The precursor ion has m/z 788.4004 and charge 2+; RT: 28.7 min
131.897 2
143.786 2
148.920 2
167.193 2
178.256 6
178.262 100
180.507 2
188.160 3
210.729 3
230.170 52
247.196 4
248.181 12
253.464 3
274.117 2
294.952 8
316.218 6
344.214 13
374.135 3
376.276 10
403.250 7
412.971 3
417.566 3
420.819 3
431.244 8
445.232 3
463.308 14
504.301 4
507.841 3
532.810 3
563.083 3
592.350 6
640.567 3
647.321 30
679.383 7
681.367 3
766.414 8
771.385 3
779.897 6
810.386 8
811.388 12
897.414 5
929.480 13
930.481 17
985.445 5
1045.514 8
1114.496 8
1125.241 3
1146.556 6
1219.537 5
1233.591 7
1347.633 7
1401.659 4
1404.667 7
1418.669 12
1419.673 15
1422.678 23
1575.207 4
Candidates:
1. (+229.16)-NSTDYSSESK(+229.16)	almost certain, 99%
Mods: a TMT 6/10/11-plex tag on the N-terminus and a TMT 6/10/11-plex tag on K10
Molecular formula: C60[13C]8H108N14[15N]2O26
Mass error: +2.1 ppm
Matched intensity: 36%
Annotated peaks:
- tag ion, 230.170
- b4, 647.321
- y2, 463.308
- b1, 344.214
- y6, 929.480
- y1, 376.276
- b5, 810.386
- b2, 431.244
- y5, 766.414
- a2, 403.250
- y4, 679.383
- a1, 316.218
- y3, 592.350
- b6, 897.414
- a3, 504.301

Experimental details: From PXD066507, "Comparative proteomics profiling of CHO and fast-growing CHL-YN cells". Sample organism: Cricetulus griseus. The sample: tmt channels: CHO-K1-IgG cells, CHL-YN-IgG cells, lung tissue (triplicates); fraction: 23. Enzyme used for proteolysis: trypsin. Acquired on Orbitrap Fusion Lumos with HCD.